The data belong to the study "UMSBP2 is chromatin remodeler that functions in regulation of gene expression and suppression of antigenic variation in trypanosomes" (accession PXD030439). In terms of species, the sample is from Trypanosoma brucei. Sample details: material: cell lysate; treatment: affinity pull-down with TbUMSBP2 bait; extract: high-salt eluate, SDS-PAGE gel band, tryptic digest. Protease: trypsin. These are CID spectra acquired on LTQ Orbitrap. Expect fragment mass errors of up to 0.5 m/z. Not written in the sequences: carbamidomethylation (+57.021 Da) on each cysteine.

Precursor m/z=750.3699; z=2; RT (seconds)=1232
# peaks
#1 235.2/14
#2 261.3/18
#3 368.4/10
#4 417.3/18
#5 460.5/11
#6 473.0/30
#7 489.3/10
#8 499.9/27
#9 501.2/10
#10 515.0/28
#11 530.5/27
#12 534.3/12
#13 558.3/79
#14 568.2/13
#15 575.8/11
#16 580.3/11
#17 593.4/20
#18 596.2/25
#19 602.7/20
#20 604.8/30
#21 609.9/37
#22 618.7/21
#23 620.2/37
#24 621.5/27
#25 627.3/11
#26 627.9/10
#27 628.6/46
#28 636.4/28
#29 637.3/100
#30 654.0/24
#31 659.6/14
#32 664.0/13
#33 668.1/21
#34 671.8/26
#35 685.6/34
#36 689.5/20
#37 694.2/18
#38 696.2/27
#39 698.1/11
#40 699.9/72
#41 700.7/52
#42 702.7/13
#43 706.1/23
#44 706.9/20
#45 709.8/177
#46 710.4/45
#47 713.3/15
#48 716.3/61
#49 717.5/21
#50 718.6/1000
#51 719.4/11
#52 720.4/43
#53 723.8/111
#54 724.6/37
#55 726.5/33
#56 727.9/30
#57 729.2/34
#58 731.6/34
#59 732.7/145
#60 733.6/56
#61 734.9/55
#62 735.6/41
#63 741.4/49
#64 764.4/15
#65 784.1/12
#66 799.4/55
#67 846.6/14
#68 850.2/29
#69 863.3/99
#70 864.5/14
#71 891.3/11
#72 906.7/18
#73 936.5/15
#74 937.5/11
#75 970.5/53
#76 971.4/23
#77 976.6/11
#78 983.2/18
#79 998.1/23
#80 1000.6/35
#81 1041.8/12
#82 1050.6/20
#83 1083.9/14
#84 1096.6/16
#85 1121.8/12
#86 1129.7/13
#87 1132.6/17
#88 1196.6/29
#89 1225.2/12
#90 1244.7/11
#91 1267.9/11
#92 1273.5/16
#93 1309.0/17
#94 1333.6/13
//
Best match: LNSANHM(ox)GELLER
P(correct): 99%
Other possibilities: none
Mods: oxidation on M7 | Chemical formula: C61H102N20O22S | Calculated monoisotopic mass: 1498.7198 Da | Precursor error: +3.6 ppm | Bonds covered: 6 of 12 | Species: Trypanosoma brucei | Precursor neutral mass: 1498.725 Da | Order not fixed by the main ion series: L1-S3, A4-N5, G8-E9, E12-R13
Peak labels:
ion	m/z
y4+	530.5
y6+	716.3
y7+	863.3
y8+	1000.6
y10++	593.4
b6+	637.3
b9+	970.5
b11+	1196.6
b6-NH3+	620.2
parent-H2O++	741.4
y6+ 13C	717.5
b9+ 13C	971.4